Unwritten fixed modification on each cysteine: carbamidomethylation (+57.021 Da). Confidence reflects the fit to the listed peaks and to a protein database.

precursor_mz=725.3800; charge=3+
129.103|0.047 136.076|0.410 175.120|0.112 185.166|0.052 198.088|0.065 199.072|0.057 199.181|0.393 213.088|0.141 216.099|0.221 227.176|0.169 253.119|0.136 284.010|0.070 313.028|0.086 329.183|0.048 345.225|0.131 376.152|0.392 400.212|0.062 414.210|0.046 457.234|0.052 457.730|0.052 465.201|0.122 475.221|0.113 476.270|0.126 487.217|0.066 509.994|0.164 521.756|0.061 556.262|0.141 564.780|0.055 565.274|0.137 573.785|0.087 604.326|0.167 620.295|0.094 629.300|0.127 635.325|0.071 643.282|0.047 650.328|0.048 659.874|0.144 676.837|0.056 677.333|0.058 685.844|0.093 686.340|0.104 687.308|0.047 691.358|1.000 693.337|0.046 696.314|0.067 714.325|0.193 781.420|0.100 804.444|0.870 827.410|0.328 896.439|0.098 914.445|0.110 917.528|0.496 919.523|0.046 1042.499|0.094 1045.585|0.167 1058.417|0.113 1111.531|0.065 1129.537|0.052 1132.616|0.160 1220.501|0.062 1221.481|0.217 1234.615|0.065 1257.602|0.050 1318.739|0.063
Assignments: 175.120 [y1 +R] | 345.225 [y3 +GI] | 476.270 [y4 +M] | 604.326 [y5 +Q] | 691.358 [y6 +S] | 804.444 [y7 +I] | 917.528 [y8 +L] | 1045.585 [y9 +Q] | 1132.616 [y10 +S] | 556.262 [b5] | 714.325 [b7 +SA] | 827.410 [b8 +L] | 414.210 [b8^2] | 914.445 [b9 +S] | 457.730 [b9^2] | 1042.499 [b10 +Q] | 521.756 [b10^2] | 1129.537 [b11 +S] | 565.274 [b11^2] | 1257.602 [b12 +Q] | 629.300 [b12^2] | 685.844 [b13^2 +L] | 650.328 [b7-CH4SO] | 696.314 [b7-H2O] | 896.439 [b9-H2O] | 1111.531 [b11-H2O] | 620.295 [b12-H2O^2] | 676.837 [b13-H2O^2] | 677.333 [b13-NH3^2] | 198.088 [int. SQ-H2O] | 199.181 [int. LI-CO] | 216.099 [int. SQ] | 227.176 [int. LI] | 329.183 [int. LSQ] | 686.340 [b13^2+i]
Assignment: LASHM[Oxidation]SALSQSQLISQMGIR, probability 99%
Modifications: oxidation on M5
Monoisotopic mass: 2173.0984 Da
Cleavages seen: 13 of 19
Protein match: TOX high mobility group box family member 2 (TOX2, Q96NM4)
Species: Homo sapiens
Neutral mass: 2173.118 Da
Order taken from the database: L1-M5, S6-A7, G18-I19

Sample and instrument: Sample source (organism): Homo sapiens. Fragmented using HCD.